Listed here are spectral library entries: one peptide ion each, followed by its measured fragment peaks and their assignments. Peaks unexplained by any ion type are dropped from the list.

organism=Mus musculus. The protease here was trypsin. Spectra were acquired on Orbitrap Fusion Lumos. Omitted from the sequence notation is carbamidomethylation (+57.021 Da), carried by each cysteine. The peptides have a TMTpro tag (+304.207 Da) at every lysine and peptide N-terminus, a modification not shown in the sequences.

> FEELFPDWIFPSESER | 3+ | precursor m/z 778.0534
(120.081 442) (imm F)
(159.092 434) (imm W)
(175.119 197) (y1)
(185.092 108) (int. PS)
(213.087 327) (int. PD)
(217.082 37) (int. SE)
(274.119 37) (int. DW-CO)
(296.124 37) (int. PSE-H2O)
(302.114 37) (int. DW)
(305.214 119) (intact tag)
(314.134 36) (int. PSE)
(360.155 43) (int. FPD)
(391.194 126) (y3)
(399.166 281) (int. PDW)
(424.288 49) (a1)
(452.283 156) (b1)
(512.251 40) (int. PDWI)
(581.325 225) (b2)
(607.268 113) (y5)
(682.373 148) (a3)
(687.295 73) (y6-NH3)
(704.320 797) (y6)
(710.368 999) (b3)
(795.457 144) (a4)
(823.452 829) (b4)
(833.377 37) (y7-H2O)
(834.364 83) (y7-NH3)
(851.389 824) (y7)
(942.525 147) (a5)
(964.472 328) (y8)
(970.519 443) (b5)
(1150.551 282) (y9)
(1182.598 234) (b7)
(1265.578 113) (y10)
(1362.630 265) (y11)
(1368.679 33) (b8)
Confidence: near certain